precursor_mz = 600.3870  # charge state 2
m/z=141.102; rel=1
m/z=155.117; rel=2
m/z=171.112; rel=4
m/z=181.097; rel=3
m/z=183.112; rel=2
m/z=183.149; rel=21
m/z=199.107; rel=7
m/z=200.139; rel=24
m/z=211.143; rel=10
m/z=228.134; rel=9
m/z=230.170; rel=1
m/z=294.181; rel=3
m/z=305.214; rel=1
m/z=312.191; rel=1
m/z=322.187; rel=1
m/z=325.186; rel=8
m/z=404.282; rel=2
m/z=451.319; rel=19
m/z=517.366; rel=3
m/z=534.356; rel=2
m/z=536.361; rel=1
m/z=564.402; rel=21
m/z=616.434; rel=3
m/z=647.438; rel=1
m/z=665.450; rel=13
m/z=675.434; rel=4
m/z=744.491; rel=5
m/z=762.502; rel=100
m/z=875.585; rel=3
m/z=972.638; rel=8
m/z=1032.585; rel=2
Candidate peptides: {"NIPIPTLK(tmtpro)": "firm"}
Modifications: a TMTpro tag on K8; Monoisotopic mass: 1198.7610 Da; Precursor error: -1.3 ppm; Cleavages seen: 6 of 7; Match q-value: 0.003
Ions assigned:
762.502 → y4+
200.139 → a2+
183.149 → int(IP-CO)
564.402 → y2+
451.319 → y1+
665.450 → y3+
211.143 → int(IP)
228.134 → b2+
972.638 → y6+
325.186 → b3+
199.107 → int(PT)
744.491 → y4-H2O+
171.112 → int(PT-CO)
875.585 → y5+
294.181 → int(IPT-H2O)
181.097 → int(PT-H2O)
534.356 → y7-H2O++
305.214 → cleaved tag
647.438 → y3-H2O+
312.191 → int(IPT)

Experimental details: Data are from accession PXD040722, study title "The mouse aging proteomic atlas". Species of origin: Mus musculus. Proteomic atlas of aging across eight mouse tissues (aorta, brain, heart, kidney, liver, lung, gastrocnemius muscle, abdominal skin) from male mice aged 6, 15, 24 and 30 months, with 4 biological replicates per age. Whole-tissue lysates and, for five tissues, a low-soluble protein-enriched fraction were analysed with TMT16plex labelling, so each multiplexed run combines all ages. The sample: strain: C57BL/6J; genotype: wild type; mixed in run: ages 6, 15, 24 and 30 months. The digest was prepared with trypsin. The instrument in this experiment was Orbitrap Fusion Lumos.